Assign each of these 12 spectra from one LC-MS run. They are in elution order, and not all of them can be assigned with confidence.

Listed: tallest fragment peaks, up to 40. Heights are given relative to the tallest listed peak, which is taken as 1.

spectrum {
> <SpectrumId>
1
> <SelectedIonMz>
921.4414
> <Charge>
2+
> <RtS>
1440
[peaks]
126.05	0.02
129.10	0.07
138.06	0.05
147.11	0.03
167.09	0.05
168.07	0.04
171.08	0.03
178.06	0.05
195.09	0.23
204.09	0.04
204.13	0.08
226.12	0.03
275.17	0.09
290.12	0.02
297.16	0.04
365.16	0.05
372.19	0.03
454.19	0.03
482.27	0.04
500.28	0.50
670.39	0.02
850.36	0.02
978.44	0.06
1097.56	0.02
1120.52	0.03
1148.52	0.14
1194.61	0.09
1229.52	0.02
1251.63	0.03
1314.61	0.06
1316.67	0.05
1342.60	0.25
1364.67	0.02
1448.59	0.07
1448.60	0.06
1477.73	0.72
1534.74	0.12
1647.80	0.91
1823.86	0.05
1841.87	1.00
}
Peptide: GHP(+15.99)GP(+15.99)P(+15.99)GPP(+15.99)GEQGLPGAAGK
Posterior probability: 0.75
Ions assigned: 129.10 -> y1-H2O, 147.11 -> y1, 167.09 -> a2, 171.08 -> internal P(+15.99)G, 195.09 -> b2, 204.13 -> y2, 226.12 -> internal PGA, 275.17 -> y3, 290.12 -> b3-H2O, 297.16 -> internal PGAA, 365.16 -> b4, 454.19 -> internal P(+15.99)GP(+15.99)P(+15.99)G, 500.28 -> y6, 670.39 -> y8, 1097.56 -> y12, 1194.61 -> y13, 1229.52 -> b13, 1251.63 -> y14, 1314.61 -> a14, 1342.60 -> b14, 1364.67 -> y15, 1477.73 -> y16, 1534.74 -> y17, 1647.80 -> y18, 1841.87 -> precursor

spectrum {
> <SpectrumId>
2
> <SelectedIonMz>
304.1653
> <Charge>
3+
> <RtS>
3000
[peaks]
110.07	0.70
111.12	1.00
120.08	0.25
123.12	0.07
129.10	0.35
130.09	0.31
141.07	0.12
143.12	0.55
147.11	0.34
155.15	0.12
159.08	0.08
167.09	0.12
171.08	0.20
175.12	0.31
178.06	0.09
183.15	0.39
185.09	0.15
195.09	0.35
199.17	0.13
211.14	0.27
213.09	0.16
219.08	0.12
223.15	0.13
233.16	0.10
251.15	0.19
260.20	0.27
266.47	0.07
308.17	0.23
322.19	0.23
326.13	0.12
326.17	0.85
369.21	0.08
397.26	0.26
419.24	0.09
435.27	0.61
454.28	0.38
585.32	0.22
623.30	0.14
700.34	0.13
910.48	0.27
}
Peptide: (+26.02)-IADMGHLK
Posterior probability: 0.85
Ions assigned: 110.07 -> imm H, 129.10 -> y1-H2O, 130.09 -> y1-NH3, 147.11 -> y1, 183.15 -> a2, 211.14 -> b2, 260.20 -> y2, 308.17 -> internal GHL, 326.13 -> internal MGH, 326.17 -> b3, 397.26 -> y3, 454.28 -> y4, 585.32 -> y5, 700.34 -> y6, 910.48 -> precursor

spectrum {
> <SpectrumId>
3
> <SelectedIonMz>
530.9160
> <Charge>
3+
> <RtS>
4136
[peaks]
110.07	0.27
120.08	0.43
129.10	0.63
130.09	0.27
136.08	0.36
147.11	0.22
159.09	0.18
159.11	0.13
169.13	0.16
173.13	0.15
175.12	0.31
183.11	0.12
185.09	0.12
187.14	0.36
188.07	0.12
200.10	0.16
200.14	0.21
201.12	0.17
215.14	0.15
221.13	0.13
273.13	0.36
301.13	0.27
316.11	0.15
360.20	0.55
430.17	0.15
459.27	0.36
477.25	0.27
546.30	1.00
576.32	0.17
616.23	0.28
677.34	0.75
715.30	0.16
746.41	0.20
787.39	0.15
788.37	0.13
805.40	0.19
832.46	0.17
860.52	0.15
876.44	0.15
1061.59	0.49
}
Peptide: (+57.02)-GWEEGVAQMSVGQR
Posterior probability: 0.70
Ions assigned: 159.09 -> imm W, 175.12 -> y1, 200.10 -> internal AQ, 273.13 -> a2, 301.13 -> b2, 316.11 -> internal EEG, 360.20 -> y3, 430.17 -> b3, 459.27 -> y4, 546.30 -> y5, 616.23 -> b5, 677.34 -> y6, 715.30 -> b6, 787.39 -> y7-H2O, 788.37 -> y7-NH3, 805.40 -> y7, 876.44 -> y8

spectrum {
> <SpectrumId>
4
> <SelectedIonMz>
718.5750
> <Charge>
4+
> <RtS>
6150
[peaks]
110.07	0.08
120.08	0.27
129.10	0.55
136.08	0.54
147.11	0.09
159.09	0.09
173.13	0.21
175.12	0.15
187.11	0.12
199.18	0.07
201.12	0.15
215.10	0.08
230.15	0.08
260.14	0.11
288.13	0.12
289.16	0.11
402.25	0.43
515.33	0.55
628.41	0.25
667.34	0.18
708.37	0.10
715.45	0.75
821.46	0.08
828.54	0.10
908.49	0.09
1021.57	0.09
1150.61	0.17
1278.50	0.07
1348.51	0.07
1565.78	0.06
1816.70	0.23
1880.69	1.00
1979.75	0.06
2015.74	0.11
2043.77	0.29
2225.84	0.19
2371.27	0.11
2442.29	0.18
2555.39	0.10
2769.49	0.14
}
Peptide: C(+39.99)C(+57.02)TKPESERM(+15.99)PC(+57.02)TEDYLSLILNR
Posterior probability: 0.25
Also possible: C(+39.99)C(+57.02)TKP(+15.99)ESERMPC(+57.02)TEDYLSLILNR (0.10)
Ions assigned (top candidate): 136.08 -> imm Y, 173.13 -> internal LS-CO, 175.12 -> y1, 201.12 -> internal LS, 230.15 -> internal TK, 289.16 -> y2, 402.25 -> y3, 515.33 -> y4, 628.41 -> y5, 715.45 -> y6, 828.54 -> y7, 1816.70 -> b15-CH4SO, 1880.69 -> b15, 1979.75 -> b16-CH4SO, 2043.77 -> b16, 2225.84 -> b18-H2O

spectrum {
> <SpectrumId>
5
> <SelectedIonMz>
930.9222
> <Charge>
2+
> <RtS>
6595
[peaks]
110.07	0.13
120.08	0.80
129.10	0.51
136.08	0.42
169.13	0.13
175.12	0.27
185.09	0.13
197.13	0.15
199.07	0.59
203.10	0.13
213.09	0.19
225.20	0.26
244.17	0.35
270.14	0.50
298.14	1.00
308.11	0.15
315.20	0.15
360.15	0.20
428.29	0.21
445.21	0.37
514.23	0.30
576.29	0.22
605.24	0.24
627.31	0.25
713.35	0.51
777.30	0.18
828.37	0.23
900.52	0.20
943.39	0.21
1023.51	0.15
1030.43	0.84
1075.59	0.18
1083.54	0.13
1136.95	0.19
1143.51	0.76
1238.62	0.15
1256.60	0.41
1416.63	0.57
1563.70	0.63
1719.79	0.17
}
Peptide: (+26.02)-DGVFC(+57.02)LLSDDHGASWR
Posterior probability: 0.85
Ions assigned: 110.07 -> imm H, 120.08 -> imm F, 175.12 -> y1, 199.07 -> b2, 270.14 -> a3, 298.14 -> b3, 308.11 -> internal FC(+57.02), 445.21 -> b4, 576.29 -> y5, 605.24 -> b5, 713.35 -> y6, 828.37 -> y7, 943.39 -> y8, 1030.43 -> y9, 1143.51 -> y10, 1256.60 -> y11, 1416.63 -> y12, 1563.70 -> y13, 1719.79 -> y15

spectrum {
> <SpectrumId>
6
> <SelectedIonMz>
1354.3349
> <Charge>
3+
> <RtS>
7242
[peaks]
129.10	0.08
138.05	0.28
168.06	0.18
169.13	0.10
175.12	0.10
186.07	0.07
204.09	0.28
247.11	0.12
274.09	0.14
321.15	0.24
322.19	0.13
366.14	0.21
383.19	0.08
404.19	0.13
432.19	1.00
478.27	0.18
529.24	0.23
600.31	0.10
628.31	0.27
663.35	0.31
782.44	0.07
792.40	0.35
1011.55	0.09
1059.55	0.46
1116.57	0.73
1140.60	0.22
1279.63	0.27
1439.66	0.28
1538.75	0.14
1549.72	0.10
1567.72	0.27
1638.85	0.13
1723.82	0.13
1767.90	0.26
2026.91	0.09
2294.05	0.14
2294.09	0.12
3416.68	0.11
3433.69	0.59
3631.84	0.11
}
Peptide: (+26.02)-YGGQPVPNFPSKLQVEPAVDTSGVQC(+57.02)YGPGIEGQGVFR
Posterior probability: 0.40
Ions assigned: 175.12 -> y1, 247.11 -> b2, 322.19 -> y2, 383.19 -> internal PAVD, 404.19 -> a4, 432.19 -> b4, 478.27 -> y4, 529.24 -> b5, 600.31 -> a6, 628.31 -> b6, 663.35 -> y6, 792.40 -> y7, 1059.55 -> y10, 1116.57 -> y11, 1279.63 -> y12, 1439.66 -> y13, 1549.72 -> y14-H2O, 1567.72 -> y14, 1638.85 -> b15, 1723.82 -> y16, 1767.90 -> b16, 2026.91 -> y19, 2294.09 -> y22, 3433.69 -> y32

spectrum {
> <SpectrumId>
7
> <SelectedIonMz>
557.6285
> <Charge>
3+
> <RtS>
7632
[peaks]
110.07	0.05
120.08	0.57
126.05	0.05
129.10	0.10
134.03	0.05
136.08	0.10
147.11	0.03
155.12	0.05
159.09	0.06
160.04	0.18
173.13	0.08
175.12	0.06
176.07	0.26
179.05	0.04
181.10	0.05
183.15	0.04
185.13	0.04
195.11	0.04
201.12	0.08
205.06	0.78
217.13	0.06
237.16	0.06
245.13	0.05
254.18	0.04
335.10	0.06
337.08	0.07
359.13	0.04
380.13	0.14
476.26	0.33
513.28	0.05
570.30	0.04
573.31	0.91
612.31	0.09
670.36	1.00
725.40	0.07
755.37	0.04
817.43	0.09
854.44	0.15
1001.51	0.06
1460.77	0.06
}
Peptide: (+26.02)-VKWGDIEFPPPFGR
Posterior probability: 0.80
Ions assigned: 120.08 -> imm F, 159.09 -> imm W, 175.12 -> y1, 195.11 -> internal PP, 217.13 -> internal FP-CO, 237.16 -> b2-NH3, 245.13 -> internal FP, 254.18 -> b2, 359.13 -> internal WGD, 476.26 -> y4, 573.31 -> y5, 612.31 -> b5, 670.36 -> y6, 725.40 -> b6, 817.43 -> y7, 854.44 -> b7, 1001.51 -> b8

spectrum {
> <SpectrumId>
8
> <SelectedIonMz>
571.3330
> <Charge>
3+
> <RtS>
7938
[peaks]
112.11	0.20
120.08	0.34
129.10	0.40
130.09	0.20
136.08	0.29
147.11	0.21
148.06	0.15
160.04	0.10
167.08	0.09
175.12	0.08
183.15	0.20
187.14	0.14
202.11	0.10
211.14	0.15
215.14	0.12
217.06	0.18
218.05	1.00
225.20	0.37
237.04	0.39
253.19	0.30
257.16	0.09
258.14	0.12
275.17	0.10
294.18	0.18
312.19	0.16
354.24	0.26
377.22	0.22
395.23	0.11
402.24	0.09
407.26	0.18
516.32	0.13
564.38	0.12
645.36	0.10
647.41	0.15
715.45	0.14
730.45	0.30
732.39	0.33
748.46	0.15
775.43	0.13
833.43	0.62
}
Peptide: (+26.02)-LLTPITTLTSEQIQK
Posterior probability: 0.85
Ions assigned: 112.11 -> a1, 129.10 -> y1-H2O, 130.09 -> y1-NH3, 147.11 -> y1, 225.20 -> a2, 253.19 -> b2, 257.16 -> y2-H2O, 258.14 -> y2-NH3, 275.17 -> y2, 294.18 -> internal LTP-H2O, 312.19 -> internal LTP, 354.24 -> b3, 516.32 -> y4, 564.38 -> b5, 645.36 -> y5, 647.41 -> b6-H2O, 732.39 -> y6, 748.46 -> b7-H2O, 833.43 -> y7

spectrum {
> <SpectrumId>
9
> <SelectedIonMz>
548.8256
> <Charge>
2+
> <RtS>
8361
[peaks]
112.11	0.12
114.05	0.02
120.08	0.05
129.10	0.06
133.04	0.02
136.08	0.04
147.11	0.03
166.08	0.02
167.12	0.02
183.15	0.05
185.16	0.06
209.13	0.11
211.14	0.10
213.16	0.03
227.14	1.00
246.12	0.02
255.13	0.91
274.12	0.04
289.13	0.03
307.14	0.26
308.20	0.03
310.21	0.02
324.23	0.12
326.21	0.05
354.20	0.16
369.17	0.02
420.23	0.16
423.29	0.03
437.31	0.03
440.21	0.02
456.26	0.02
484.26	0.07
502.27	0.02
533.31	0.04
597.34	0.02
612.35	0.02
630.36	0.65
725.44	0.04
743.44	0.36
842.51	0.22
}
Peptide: (+26.02)-DLVLPLLC(+57.02)K
Posterior probability: 0.85
Ions assigned: 114.05 -> a1, 129.10 -> y1-H2O, 133.04 -> imm C(cam), 147.11 -> y1, 183.15 -> internal LP-CO, 185.16 -> internal LV-CO, 211.14 -> internal LP, 213.16 -> internal LV, 227.14 -> a2, 246.12 -> internal LC(+57.02)-CO, 255.13 -> b2, 274.12 -> internal LC(+57.02), 289.13 -> y2-H2O, 307.14 -> y2, 310.21 -> internal VLP, 324.23 -> internal LPL, 326.21 -> a3, 354.20 -> b3, 420.23 -> y3, 423.29 -> internal LVLP, 437.31 -> internal LPLL, 484.26 -> internal PLLC(+57.02), 533.31 -> y4, 630.36 -> y5, 743.44 -> y6, 842.51 -> y7

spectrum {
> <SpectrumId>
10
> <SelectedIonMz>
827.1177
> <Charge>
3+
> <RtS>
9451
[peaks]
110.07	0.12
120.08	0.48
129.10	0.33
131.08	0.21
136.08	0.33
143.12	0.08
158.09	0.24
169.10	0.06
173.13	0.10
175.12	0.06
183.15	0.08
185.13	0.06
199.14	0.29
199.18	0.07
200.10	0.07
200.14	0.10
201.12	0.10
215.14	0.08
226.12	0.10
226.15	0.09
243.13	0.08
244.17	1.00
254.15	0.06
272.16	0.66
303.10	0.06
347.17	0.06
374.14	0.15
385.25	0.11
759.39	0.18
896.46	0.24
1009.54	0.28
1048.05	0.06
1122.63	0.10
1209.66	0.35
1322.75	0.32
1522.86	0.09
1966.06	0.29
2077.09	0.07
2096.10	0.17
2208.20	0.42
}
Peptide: (+57.02)-TLLEGSGLESIISIIHSSLAEPR
Posterior probability: 0.70
Ions assigned: 110.07 -> imm H, 131.08 -> a1, 158.09 -> y1-NH3, 173.13 -> internal SI-CO, 175.12 -> y1, 185.13 -> internal LA, 201.12 -> internal SI, 215.14 -> internal LE-CO, 243.13 -> internal LE, 244.17 -> a2, 254.15 -> b2-H2O, 272.16 -> b2, 385.25 -> b3, 759.39 -> y7, 896.46 -> y8, 1009.54 -> y9, 1048.05 -> y20²⁺, 1122.63 -> y10, 1209.66 -> y11, 1322.75 -> y12, 1522.86 -> y14, 1966.06 -> y19, 2077.09 -> y20-H2O, 2208.20 -> b21

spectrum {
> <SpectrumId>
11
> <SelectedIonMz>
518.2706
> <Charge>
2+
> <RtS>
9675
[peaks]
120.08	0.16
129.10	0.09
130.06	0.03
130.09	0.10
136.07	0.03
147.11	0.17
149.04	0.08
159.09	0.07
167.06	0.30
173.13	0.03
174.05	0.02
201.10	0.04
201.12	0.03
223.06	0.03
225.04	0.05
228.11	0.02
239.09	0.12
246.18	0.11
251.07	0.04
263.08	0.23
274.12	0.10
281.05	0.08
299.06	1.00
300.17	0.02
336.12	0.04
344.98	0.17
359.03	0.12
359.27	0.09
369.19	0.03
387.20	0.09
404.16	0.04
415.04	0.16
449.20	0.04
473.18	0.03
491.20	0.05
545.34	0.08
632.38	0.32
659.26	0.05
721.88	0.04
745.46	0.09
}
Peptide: C(+39.99)FLSWLVK
Posterior probability: 0.75
Ions assigned: 120.08 -> imm F, 129.10 -> y1-H2O, 130.09 -> y1-NH3, 147.11 -> y1, 159.09 -> imm W, 246.18 -> y2, 263.08 -> a2, 359.27 -> y3, 369.19 -> internal LSW-H2O, 387.20 -> internal LSW, 404.16 -> b3, 473.18 -> b4-H2O, 491.20 -> b4, 545.34 -> y4, 632.38 -> y5, 659.26 -> b5-H2O, 745.46 -> y6

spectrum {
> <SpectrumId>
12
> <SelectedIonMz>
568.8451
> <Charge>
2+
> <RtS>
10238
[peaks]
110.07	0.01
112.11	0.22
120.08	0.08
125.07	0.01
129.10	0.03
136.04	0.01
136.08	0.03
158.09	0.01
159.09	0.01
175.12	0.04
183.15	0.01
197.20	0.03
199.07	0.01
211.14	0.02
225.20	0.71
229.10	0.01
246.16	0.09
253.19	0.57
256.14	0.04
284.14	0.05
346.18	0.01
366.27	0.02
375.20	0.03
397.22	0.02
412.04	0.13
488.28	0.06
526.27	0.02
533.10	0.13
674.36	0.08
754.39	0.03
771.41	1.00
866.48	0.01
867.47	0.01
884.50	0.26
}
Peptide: (+26.02)-LLLPWLEAR
Posterior probability: 0.80
Ions assigned: 112.11 -> a1, 158.09 -> y1-NH3, 159.09 -> imm W, 175.12 -> y1, 183.15 -> internal LP-CO, 211.14 -> internal LP, 225.20 -> a2, 246.16 -> y2, 253.19 -> b2, 256.14 -> internal PW-CO, 284.14 -> internal PW, 366.27 -> b3, 375.20 -> y3, 397.22 -> internal LPW, 488.28 -> y4, 526.27 -> internal PWLE, 674.36 -> y5, 754.39 -> y6-NH3, 771.41 -> y6, 866.48 -> y7-H2O, 867.47 -> y7-NH3, 884.50 -> y7

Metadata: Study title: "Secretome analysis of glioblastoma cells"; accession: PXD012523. Sampled organism(s): Homo sapiens. The sample: strain: LN308 glioblastoma cell line; material: conditioned medium (secretome); medium: serum-free DMEM; extract: ethanol-precipitated proteins, tryptic digest. The proteins had been digested by trypsin. Instrument: Q Exactive.